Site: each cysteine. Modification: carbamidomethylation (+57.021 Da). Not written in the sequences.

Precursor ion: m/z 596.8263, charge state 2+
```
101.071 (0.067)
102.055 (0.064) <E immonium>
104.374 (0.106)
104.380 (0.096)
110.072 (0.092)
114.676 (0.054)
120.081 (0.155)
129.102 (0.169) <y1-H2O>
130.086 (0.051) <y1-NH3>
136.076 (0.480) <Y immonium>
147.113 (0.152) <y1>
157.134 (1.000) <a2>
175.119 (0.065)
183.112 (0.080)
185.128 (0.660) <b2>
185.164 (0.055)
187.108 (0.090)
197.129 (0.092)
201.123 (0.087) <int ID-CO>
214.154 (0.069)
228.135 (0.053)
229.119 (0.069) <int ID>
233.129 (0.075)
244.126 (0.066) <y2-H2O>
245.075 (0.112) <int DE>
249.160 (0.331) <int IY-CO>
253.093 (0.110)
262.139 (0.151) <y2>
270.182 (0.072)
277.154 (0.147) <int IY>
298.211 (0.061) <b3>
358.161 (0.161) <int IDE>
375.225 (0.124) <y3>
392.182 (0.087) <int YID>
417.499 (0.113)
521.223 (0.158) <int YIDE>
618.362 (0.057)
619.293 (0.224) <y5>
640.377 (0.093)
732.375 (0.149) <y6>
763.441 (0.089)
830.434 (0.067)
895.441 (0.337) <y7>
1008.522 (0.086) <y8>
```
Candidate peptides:
  AIIYIDEIDK 99%
Modifications: none
Formula: C55H89N11O18
Monoisotopic mass: 1191.6387 Da
Mass error: -0.6 ppm
Cleavages seen: 7 of 9
Source protein: ATP-dependent Clp protease ATP-binding subunit ClpX (clpX, Q7WK82)
Precursor neutral mass: 1191.638 Da

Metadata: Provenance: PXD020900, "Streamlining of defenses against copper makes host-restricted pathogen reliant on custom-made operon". The material is from Bordetella bronchiseptica. Sample conditions: material: cells; medium: Stainer-Scholte medium. Protease for the digest: trypsin. The spectra were recorded on Q Exactive.